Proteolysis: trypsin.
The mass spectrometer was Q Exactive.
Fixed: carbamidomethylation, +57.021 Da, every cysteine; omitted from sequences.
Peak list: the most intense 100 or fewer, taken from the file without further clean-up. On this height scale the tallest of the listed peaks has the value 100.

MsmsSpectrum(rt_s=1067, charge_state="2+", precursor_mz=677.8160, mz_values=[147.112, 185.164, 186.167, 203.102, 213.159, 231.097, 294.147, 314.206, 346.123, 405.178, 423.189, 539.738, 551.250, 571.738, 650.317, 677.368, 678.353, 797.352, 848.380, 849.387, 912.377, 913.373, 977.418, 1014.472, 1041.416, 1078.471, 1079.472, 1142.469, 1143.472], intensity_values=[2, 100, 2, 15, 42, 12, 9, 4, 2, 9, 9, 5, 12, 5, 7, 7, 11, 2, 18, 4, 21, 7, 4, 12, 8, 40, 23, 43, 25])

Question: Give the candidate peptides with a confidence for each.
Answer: {"LVTEDM(+15.99)VQEM(+15.99)K": "99%"}

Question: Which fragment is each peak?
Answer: y1 147.112 | a2 185.164 | a2 isotope 186.167 | int(TE-28) 203.102 | b2 213.159 | int(TE) 231.097 | y2 294.147 | b3 314.206 | int(TED) 346.123 | y3-18 405.178 | y3 423.189 | y9-64^2+ 539.738 | y4 551.250 | y9^2+ 571.738 | y5 650.317 | y6 797.352 | y7-64 848.380 | y7-64 isotope 849.387 | y7 912.377 | y7 isotope 913.373 | y8-64 977.418 | y8 1041.416 | y9-64 1078.471 | y9-64 isotope 1079.472 | y9 1142.469 | y9 isotope 1143.472